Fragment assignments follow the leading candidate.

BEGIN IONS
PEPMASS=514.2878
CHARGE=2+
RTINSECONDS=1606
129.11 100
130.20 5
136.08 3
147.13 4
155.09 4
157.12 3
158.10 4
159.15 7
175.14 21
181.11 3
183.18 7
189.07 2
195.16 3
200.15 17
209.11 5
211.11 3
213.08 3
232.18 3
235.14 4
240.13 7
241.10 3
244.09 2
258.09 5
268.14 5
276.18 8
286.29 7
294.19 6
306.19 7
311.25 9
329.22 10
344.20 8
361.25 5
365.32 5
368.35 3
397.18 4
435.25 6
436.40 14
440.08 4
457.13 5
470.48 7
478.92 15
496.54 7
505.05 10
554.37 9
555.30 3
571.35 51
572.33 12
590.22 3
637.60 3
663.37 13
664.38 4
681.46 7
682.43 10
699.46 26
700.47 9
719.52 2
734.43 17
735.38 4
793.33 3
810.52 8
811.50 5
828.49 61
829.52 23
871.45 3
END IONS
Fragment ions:
- y1, 175.14
- y2, 361.25
- y4, 571.35
- y5, 699.46
- y6, 828.49
- y7 2+, 478.92
- b2, 200.15
- b3, 329.22
- b5, 554.37
- y1-H2O, 157.12
- y1-NH3, 158.10
- y2-NH3, 344.20
- y5-H2O, 681.46
- y5-NH3, 682.43
- y6-H2O, 810.52
- b2-NH3, 183.18
- b3-H2O, 311.25
- Imm-W, 159.15
- b5 isotope, 555.30
- y4 isotope, 572.33
- y5 isotope, 700.47
- y6 isotope, 829.52
ID: AKEQPLWR
Estimated probability: 0.99
Mods: none
Formula: C47H74N14O12
Mass error: -0.0 ppm
Matched intensity: 51%
Backbone bonds with an ion: 7 of 7
Organism: Mycolicibacterium smegmatis
Measured neutral mass: 1026.561 Da
Order not fixed by the main ion series: none

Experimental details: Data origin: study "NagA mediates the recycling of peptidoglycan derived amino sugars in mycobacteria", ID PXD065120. The sample under study is from Mycolicibacterium smegmatis. Sample details: material: whole cells; medium: Middlebrook 7H9; time: mid-exponential phase (OD600 0.8); genotype: wild type. The enzyme used for digestion was trypsin. Acquisition was done on Orbitrap Fusion. Fragment masses are of low resolution, good to about 0.5 m/z.